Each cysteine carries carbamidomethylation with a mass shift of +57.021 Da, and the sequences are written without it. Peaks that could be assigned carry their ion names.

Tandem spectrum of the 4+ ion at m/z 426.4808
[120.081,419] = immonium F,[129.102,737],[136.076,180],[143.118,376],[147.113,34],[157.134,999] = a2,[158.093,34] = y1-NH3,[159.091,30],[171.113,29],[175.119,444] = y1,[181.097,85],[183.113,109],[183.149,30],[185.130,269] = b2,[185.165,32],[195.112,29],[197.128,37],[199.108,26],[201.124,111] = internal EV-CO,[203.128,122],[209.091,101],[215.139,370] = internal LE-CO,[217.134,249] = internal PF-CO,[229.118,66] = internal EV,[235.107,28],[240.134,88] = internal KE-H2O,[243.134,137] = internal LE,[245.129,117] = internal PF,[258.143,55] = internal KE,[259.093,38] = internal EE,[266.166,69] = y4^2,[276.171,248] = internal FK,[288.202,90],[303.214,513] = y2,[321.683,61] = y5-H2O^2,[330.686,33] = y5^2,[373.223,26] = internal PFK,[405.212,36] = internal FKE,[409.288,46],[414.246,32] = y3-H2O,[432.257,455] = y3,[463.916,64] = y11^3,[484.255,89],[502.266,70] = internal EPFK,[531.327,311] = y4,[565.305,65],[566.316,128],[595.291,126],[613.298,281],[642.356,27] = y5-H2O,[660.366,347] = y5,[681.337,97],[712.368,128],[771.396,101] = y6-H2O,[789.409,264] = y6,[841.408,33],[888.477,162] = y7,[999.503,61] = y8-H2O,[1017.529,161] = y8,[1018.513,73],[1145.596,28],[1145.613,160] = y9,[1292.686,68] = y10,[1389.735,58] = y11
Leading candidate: ALEPFKEVEEVEKR
Assignment confidence: almost certain
Modifications: none
Backbone bonds with an ion: 12 of 13
Residues whose order the peaks leave open: A1-L2

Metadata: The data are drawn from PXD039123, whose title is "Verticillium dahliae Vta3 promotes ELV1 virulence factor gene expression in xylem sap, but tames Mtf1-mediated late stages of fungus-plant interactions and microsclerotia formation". The sample was taken from Verticillium dahliae JR2. Recorded for this sample: strain: JR2; material: mycelium; medium: potato dextrose medium; time: 5 days growth; extract: GFP-Trap pull-down eluate. Protein cleavage by trypsin. What were the spectra measured on? Q Exactive HF. Fragment peaks have been charge-reduced to 1+ wherever their charge could be determined.